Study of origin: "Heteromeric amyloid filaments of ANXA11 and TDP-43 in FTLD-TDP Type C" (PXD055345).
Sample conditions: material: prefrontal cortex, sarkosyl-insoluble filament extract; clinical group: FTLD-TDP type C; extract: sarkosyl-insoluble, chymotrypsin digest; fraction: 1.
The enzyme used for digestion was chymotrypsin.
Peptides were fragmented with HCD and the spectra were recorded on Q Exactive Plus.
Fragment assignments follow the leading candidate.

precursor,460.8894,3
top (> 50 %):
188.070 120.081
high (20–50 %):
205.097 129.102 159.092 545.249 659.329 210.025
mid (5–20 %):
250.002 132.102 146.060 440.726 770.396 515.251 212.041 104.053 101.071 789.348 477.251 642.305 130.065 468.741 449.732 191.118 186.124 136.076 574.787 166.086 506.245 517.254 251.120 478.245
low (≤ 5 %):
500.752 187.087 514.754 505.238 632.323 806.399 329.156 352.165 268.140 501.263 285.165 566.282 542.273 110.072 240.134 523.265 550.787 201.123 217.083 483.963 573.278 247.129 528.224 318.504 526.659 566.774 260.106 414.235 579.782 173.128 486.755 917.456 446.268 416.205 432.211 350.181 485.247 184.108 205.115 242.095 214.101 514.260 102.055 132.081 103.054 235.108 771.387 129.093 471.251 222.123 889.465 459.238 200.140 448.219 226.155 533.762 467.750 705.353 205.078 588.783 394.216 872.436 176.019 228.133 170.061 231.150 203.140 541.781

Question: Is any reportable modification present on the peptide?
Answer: No, none to report.

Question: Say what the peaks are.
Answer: 205.097 [y1] | 352.165 [y2] | 285.165 [b2] | 416.205 [b3] | 545.249 [b4] | 642.305 [b5] | 770.396 [b6] | 449.732 [b7^2] | 515.251 [b8^2] | 588.783 [b9^2] | 187.087 [y1-H2O] | 268.140 [b2-NH3] | 528.224 [b4-NH3] | 440.726 [b7-H2O^2] | 506.245 [b8-H2O^2] | 579.782 [b9-H2O^2] | 101.071 [a1] | 517.254 [a4] | 632.323 [internal PKQMF] | 102.055 [imm. E] | 104.053 [imm. M] | 120.081 [imm. F] | 159.092 [imm. W]

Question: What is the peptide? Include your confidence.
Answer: QRMEPKQMFW (prob. 0.99)